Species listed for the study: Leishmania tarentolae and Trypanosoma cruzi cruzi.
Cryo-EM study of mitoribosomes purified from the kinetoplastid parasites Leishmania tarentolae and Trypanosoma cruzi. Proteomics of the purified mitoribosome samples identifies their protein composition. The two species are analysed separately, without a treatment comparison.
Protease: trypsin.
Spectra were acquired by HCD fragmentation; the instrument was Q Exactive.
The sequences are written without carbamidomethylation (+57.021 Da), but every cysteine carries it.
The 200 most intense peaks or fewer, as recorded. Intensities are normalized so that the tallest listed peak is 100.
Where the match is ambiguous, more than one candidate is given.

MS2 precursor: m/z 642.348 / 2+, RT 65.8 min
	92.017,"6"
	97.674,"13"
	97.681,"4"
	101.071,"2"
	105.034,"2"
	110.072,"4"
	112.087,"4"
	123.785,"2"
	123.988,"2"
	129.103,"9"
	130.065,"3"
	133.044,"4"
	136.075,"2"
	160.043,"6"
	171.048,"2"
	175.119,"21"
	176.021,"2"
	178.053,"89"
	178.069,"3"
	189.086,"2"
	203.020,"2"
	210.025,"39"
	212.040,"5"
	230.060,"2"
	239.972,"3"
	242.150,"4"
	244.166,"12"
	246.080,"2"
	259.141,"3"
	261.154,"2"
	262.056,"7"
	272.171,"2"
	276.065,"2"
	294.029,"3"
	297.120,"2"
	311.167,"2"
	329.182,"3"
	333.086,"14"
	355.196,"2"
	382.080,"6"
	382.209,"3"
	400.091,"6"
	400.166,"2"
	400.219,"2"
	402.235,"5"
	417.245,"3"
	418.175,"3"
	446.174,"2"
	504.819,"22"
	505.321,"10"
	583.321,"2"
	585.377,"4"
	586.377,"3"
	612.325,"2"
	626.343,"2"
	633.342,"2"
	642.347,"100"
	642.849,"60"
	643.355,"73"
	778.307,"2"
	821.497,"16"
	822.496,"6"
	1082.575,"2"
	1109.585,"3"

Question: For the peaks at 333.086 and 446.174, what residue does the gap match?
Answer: With a residue mass of 113.084, leucine or isoleucine (L/I) matches the gap of 113.088.

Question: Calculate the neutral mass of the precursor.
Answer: With 1.00728 as the proton mass, (m/z − 1.00728) × 2 = 1282.681 Da.

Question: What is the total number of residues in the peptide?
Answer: The peptide is 11 residues long.

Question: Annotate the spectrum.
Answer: y1 +R = 175.12, y5 = 585.38, y9^2 = 504.82, b2 +CD = 276.07, b3 +G = 333.09, b4 +L = 446.17, b10 = 1109.59, y2-17 = 259.14, y7-17 = 821.50, a1 = 133.04, a4 = 418.18, precursor-18^2 = 633.34, precursor^2 = 642.35, immonium R-17 = 112.09, y9^2 13C = 505.32, y5 13C = 586.38, precursor^2 13C = 642.85, precursor^2 13C2 = 643.36, y7-17 13C = 822.50

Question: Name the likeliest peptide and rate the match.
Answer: CDGLPRPIVTR
Match confidence: 99%

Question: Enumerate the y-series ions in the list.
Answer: y1, y5 and y9.

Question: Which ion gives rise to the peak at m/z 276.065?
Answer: Identity of m/z 276.065: b2 - the first 2 residues (CD), charge 1+.

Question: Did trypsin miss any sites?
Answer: Missed sites: 0.